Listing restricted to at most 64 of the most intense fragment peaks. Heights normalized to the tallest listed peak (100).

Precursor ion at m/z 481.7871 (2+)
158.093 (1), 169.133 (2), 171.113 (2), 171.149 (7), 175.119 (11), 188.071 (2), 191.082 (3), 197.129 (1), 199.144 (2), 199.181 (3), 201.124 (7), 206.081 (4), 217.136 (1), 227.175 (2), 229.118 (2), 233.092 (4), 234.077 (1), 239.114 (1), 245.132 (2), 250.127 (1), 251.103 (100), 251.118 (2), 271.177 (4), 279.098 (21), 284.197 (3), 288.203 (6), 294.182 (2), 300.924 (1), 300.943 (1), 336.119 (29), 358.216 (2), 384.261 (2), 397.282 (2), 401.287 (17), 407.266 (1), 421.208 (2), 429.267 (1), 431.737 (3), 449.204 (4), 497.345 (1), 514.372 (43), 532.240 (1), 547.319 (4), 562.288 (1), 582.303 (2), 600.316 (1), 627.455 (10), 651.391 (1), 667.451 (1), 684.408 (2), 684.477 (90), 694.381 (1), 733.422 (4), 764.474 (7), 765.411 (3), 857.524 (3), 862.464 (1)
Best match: DYGLLILR
Match confidence: 99%
Modifications: none
Chemical formula: C45H75N11O12
Intensity explained: 81%
Precursor neutral mass: 961.560 Da
Order taken from the database: D1-Y2
Annotated peaks:
158.093 1 y1-NH3
169.133 2 ?
171.113 2 int(GL)
171.149 7 ?
175.119 11 y1
188.071 2 ?
191.082 3 ?
197.129 1 ?
199.144 2 ?
199.181 3 int(LL-CO)
201.124 7 ?
206.081 4 ?
217.136 1 ?
227.175 2 int(LL)
229.118 2 ?
233.092 4 ?
234.077 1 ?
239.114 1 ?
245.132 2 ?
250.127 1 ?
251.103 100 a2
251.118 2 ?
271.177 4 y2-NH3
279.098 21 b2
284.197 3 int(GLL)
288.203 6 y2
294.182 2 ?
300.924 1 ?
300.943 1 ?
336.119 29 b3
358.216 2 ?
384.261 2 y3-NH3
397.282 2 int(GLLI)
401.287 17 y3
407.266 1 ?
421.208 2 a4
429.267 1 ?
431.737 3 ?
449.204 4 b4
497.345 1 y4-NH3
514.372 43 y4
532.240 1 ?
547.319 4 ?
562.288 1 b5
582.303 2 ?
600.316 1 ?
627.455 10 y5
651.391 1 ?
667.451 1 y6-NH3
684.408 2 ?
684.477 90 y6
694.381 1 ?
733.422 4 ?
764.474 7 ?
765.411 3 ?
857.524 3 ?
862.464 1 ?

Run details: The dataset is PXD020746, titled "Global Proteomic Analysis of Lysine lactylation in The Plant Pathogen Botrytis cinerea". Proteome-wide survey of lysine lactylation in the necrotrophic plant pathogen Botrytis cinerea. Mycelial proteins from a pooled set of cultures were digested, lactylated peptides were enriched with a pan anti-lactyllysine antibody and identified by LC-MS/MS; there is no comparison between conditions. The sample was digested using trypsin. The peptide ions were fragmented by HCD; the mass spectrometer was Q Exactive HF.